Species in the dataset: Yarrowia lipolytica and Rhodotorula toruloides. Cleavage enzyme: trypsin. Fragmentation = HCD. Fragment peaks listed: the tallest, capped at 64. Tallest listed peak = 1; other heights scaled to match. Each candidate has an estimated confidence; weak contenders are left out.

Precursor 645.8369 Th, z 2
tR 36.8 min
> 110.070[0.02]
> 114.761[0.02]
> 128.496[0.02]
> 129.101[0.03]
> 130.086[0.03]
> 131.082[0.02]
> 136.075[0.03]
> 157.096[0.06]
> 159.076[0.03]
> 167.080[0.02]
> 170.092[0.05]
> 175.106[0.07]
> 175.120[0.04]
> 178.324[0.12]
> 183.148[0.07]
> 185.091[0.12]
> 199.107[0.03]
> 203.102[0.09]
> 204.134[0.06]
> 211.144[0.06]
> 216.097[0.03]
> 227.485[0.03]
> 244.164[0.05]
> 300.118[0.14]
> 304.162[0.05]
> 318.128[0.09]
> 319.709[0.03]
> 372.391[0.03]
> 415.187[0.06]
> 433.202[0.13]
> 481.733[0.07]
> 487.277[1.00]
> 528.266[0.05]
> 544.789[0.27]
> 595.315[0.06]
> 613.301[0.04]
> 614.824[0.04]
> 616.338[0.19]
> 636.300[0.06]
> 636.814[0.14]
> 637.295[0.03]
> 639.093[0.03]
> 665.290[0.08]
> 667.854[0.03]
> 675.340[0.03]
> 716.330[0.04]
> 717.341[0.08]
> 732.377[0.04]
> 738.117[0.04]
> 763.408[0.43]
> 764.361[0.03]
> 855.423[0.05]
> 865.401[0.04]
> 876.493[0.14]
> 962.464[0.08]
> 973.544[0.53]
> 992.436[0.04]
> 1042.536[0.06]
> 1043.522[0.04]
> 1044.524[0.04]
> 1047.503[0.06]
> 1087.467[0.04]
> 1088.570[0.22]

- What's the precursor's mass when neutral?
  It is 1289.659 Da, since (m/z − 1.00728) × 2 gives that value.

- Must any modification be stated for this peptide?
  Yes, the peptide bears deamidation on N3.

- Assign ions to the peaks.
  y2 = 244.164, y5 = 616.338, y6 = 763.408, y7 = 876.493, y8 = 973.544, y8++ = 487.277, y9 = 1088.570, y9++ = 544.789, y10++ = 595.315, b2 = 203.102, b3 = 318.128, b4 = 415.187, b5 = 528.266, b6 = 675.340, b9 = 1047.503, y1-H2O = 129.101, y1-NH3 = 130.086, b2-H2O = 185.091, b3-H2O = 300.118, a2 = 175.106, int PL-CO = 183.148, int PL = 211.144

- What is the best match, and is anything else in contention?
  TTN[Deamidated]PLFESRPK
Match confidence: 99%

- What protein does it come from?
  60S ribosomal protein L8 (Rt10032_c10g4124, A0A511KIC1, Rhodotorula toruloides), residues 48 to 58; the same sequence is also encoded elsewhere (other genes: 2).

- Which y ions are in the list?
  y2, y5, y6, y7, y8, y9 and y10.

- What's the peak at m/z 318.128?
  Assignment for m/z 318.128: b3, i.e. the first 3 residues (TTN), charge 1+.

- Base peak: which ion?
  The identity of the m/z 487.277 peak is y8++: the last 8 residues (PLFESRPK), charge 2+.